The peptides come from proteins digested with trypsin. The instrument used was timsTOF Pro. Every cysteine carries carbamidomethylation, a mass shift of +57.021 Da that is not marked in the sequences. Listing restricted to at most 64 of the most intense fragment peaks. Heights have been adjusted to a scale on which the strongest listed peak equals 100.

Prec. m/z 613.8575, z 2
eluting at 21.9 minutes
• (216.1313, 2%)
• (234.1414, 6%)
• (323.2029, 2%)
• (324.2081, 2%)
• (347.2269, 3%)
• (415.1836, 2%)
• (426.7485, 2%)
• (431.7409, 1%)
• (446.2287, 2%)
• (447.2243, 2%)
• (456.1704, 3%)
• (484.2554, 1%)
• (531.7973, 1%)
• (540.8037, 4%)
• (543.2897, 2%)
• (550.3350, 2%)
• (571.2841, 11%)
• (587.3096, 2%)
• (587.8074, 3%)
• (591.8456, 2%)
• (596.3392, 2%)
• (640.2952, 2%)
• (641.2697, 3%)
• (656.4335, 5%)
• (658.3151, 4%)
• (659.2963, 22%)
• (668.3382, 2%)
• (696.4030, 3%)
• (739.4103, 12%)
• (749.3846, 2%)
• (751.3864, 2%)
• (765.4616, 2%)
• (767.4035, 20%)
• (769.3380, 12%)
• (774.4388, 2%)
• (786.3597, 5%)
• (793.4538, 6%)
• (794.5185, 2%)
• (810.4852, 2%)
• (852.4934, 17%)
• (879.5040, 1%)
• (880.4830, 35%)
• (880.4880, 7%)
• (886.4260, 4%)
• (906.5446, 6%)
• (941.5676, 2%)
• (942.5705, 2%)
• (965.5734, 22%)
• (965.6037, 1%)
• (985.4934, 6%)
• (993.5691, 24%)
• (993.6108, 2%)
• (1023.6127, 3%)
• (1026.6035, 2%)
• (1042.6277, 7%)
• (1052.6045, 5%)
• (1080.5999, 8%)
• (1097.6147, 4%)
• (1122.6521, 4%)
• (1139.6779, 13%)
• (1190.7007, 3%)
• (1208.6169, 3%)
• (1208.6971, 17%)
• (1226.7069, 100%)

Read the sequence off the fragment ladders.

The neutral mass of the precursor (m/z 613.8575, 2+) is 1225.700 Da.

y series from the C-terminal end, starting value H2O + H+ (19.018):
y2 234.1414: +215.1236 = a gap, perhaps K + S
y3 347.2269: +113.0855 = L/I
y 656.4335: +309.2066 = a gap, left open
y 941.5676: +285.1341 = a gap, perhaps E + R, or V + W
y 1042.6277: +101.0601 = T
y 1139.6779: +97.0502 = P
Whole peptide (MH+) minus the last y ion: 87.03 = S

b series (read from the N-terminus; start 1.007, a proton):
b 415.1836: +414.1763 = a gap, left open
b 571.2841: +156.1005 = R
b 668.3382: +97.0541 = P
b 767.4035: +99.0653 = V
b 880.4880: +113.0845 = L/I
b 993.5691: +113.0811 = L/I
b 1080.5999: +87.0308 = S
Delta (MH+ - H2O - last b): 128.10 = K

Given the precursor mass, the b ion at 415.1836 and the y ion at 941.5676 break bonds that are 129.04 apart: E

The matched peptide is SPTERPVLLSK, calculated mass 1225.703 Da. These steps cannot tell L from I.

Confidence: very high
Peak annotations: y2-H2O at 216.1313; y2 at 234.1414; y3 at 347.2269; b4 at 415.1836; b8-H2O++ at 431.7409; b10-H2O++ at 531.7973; b10++ at 540.8037; a5 at 543.2897; b5 at 571.2841; y6 at 656.4335; b6 at 668.3382; a7 at 739.4103; b7-H2O at 749.3846; b7 at 767.4035; y7-H2O at 794.5185; a8 at 852.4934; b8 at 880.4880; y8 at 941.5676; y8 13C at 942.5705; a9 at 965.5734; b9 at 993.5691; y9 at 1042.6277; a10 at 1052.6045; b10 at 1080.5999; y10-NH3 at 1122.6521; y10 at 1139.6779; p at 1226.7069